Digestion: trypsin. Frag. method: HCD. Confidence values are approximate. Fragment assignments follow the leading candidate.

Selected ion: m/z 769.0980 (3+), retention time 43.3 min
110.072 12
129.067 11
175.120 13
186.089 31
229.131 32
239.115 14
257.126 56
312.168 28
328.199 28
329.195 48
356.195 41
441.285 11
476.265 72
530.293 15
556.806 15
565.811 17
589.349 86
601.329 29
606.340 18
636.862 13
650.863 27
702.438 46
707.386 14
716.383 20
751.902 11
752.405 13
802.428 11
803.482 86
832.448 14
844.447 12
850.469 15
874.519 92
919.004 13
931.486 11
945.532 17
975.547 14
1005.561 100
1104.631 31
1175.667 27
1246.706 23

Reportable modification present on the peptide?
Modifications to report: none.

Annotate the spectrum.
y1 +R = 175.120, y3 +PG = 329.195, y4 +F = 476.265, y5 +L = 589.349, y6 +L = 702.438, y7 +T = 803.482, y8 +A = 874.519, y9 +M = 1005.561, y10 +V = 1104.631, y11 +A = 1175.667, y12 +A = 1246.706, y16 2+ = 850.469, y17 2+ +H = 919.004, y18 2+ +I = 975.547, b2 +GA = 129.067, b3 +G = 186.089, b4 +A = 257.126, b5 +V = 356.195, b7 +IH = 606.340, b8 +T = 707.386, b9 +H = 844.447, b10 +S = 931.486, b11 2+ +K = 530.293, b12 2+ +A = 565.811, b13 2+ +A = 601.329, b14 2+ +V = 650.863, b15 2+ +M = 716.383, b16 2+ +A = 751.902, b17 2+ +T = 802.428, y3-NH3 = 312.168, b4-H2O = 239.115, b12-H2O 2+ = 556.806, a4 = 229.131, a5 = 328.199, imm(H) = 110.072, b16 2+ isotope = 752.405

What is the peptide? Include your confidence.
GAGAVIHTHSKAAVMATLLFPGR
Probability correct: 99%

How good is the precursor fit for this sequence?
Calculated m/z 769.0914 implies an error of +8.5 ppm.

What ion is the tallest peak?
Ion: y9. m/z: 1005.561. Corresponds to the last 9 residues (MATLLFPGR), charge 1+.